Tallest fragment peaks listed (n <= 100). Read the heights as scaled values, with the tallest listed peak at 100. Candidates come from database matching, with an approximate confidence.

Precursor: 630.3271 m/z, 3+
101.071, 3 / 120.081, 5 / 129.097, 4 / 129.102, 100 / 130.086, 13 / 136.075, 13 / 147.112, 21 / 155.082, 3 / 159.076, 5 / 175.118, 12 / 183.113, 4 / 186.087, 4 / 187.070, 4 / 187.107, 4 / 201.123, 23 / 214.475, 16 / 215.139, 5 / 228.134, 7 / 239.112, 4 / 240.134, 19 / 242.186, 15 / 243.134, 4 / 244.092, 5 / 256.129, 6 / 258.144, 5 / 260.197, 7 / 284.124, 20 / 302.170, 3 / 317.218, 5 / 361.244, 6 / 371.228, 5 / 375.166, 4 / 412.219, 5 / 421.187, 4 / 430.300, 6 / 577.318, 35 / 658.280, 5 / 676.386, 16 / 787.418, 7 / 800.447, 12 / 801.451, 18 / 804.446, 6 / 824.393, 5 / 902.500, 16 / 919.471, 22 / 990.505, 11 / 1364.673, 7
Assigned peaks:
| m/z | ion |
|---|---|
| 147.11 | y1 |
| 260.20 | y2 |
| 361.24 | y3 |
| 577.32 | y5 |
| 676.39 | y6 |
| 804.45 | y7 |
| 919.47 | y8 |
| 990.51 | y9 |
| 1364.67 | y12 |
| 824.39 | y15(2+) |
| 242.19 | b2 |
| 129.10 | y1-18 |
| 130.09 | y1-17 |
| 787.42 | y7-17 |
| 284.12 | int. PGE |
| 375.17 | int. PYN |
| 412.22 | int. KPGE |
| 658.28 | int. PGEPYN |
| 101.07 | immonium Q |
| 136.08 | immonium Y |
Best hit: IKPGEPYNADQVSETIK
Probability: 99%
Modified residues: none
Elemental formula: C83H133N21O29
Mass error: +0.9 ppm
Matched intensity: 60%
Bond coverage: 10 of 16
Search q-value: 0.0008
Observed mass: 1887.959 Da

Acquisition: Cleaved with trypsin. What were the spectra measured on? Q Exactive HF.